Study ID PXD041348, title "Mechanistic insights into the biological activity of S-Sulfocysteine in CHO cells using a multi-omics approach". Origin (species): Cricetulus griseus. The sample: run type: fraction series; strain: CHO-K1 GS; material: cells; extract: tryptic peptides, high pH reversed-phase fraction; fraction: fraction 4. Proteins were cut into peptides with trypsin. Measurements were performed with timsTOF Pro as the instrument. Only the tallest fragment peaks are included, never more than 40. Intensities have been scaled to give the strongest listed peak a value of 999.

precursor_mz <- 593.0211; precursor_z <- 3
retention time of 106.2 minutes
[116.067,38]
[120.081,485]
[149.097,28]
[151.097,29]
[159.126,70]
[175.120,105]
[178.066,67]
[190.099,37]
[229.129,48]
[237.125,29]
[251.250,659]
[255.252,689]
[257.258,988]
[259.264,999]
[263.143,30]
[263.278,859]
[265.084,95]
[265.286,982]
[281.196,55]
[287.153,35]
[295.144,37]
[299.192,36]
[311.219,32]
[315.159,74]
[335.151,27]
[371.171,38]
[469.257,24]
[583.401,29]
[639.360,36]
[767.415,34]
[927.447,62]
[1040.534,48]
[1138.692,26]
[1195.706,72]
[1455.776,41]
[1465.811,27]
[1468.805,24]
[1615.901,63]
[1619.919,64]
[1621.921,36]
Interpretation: [TMTpro]-K[TMTpro]LC[Carbamidomethyl]QGLFFR (0.90)
Modifications: a TMTpro tag on the N-terminus, a TMTpro tag on K1 and carbamidomethylation on C3; Precursor mass error: +2.8 ppm; Backbone bonds with an ion: 7 of 8; Neutral mass: 1776.041 Da; Order not shown by the fragments: none
What each peak is:
Imm-F	120.08
y1+	175.12
b5+	1195.71
y7+	927.45
y8+	1040.53
y5+	639.36
y6+	767.42
b4+	1138.69
y3+	469.26